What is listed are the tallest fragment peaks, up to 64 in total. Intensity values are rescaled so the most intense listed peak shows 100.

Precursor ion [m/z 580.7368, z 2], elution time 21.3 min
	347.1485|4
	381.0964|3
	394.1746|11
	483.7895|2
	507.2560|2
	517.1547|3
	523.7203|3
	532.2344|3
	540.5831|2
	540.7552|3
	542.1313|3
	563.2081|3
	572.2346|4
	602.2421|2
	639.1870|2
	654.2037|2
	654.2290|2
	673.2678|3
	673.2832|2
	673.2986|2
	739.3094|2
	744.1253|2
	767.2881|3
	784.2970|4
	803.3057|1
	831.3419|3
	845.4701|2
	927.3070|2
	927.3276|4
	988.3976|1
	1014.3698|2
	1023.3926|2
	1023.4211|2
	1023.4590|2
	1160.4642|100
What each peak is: y(3) at 394.1746; y(4) at 507.2560; y(7) at 1023.3926; b(2) at 381.0964; b(4) at 654.2037; b(5) at 767.2881; b(6) at 927.3276; b(7) at 1014.3698; precursor at 1160.4642
Ranked matches:
* HY(ph)C(cam)LLC(cam)SK - 0.90
Elemental formula: C46H74N13O16PS2; Calculated mass: 1159.4556 Da; Share of listed intensity explained: 66%; Bonds covered: 6 of 7; Order taken from the database: C3-L4

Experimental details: The sample comes from Homo sapiens. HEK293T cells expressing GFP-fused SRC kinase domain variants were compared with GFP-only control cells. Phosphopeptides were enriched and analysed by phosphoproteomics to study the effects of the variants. Proteins were digested with trypsin.